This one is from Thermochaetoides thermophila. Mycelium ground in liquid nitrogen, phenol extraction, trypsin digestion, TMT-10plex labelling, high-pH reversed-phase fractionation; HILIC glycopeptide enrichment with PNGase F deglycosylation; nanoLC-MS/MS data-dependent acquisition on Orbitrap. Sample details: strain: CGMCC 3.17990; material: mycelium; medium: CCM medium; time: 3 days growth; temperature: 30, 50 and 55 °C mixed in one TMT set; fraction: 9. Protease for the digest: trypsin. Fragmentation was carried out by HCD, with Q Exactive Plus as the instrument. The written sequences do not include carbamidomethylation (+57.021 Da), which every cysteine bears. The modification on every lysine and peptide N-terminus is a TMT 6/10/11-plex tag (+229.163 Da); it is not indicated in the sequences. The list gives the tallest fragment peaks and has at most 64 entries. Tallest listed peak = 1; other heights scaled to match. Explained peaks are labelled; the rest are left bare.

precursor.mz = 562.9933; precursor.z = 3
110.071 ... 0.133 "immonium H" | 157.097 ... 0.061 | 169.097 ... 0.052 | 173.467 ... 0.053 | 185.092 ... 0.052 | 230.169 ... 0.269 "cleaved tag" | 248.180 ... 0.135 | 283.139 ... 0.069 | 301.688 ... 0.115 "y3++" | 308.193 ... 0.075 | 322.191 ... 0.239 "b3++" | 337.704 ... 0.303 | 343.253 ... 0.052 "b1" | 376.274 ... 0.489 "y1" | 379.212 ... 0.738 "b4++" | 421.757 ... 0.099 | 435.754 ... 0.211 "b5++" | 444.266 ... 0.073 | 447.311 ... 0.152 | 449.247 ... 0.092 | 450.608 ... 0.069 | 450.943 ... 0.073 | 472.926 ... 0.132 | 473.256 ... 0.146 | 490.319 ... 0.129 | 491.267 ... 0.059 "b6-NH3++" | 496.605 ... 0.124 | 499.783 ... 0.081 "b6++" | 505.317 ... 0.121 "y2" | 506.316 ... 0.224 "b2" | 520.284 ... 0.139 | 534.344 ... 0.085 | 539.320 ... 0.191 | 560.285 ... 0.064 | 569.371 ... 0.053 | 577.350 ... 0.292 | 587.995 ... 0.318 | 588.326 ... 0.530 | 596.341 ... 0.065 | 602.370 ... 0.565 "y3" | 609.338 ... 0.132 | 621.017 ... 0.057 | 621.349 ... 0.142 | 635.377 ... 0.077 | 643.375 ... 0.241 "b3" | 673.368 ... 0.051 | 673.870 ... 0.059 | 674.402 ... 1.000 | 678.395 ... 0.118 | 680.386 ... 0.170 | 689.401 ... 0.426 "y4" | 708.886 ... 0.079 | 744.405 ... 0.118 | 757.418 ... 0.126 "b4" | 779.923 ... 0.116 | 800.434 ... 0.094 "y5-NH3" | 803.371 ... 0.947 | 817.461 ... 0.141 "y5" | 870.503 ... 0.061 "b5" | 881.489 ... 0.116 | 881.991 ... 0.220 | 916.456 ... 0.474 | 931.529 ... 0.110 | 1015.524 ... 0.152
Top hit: LYHNLQSPEK
How sure: probable, 90%
Mods: only the fixed ones | Chemical formula: C71[13C]8H125N17[15N]2O21 | Bonds covered: 9 of 9 | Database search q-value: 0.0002 | Species: Chaetomium thermophilum
Likely co-fragmented peptide: DQSQDLVPSNK, charge 3, m/z 563.64; its peaks: b2 473.26, y2 490.32, b3 560.29, y3 577.35, y4 674.40, b5 803.37, b6 916.46, b7 1015.52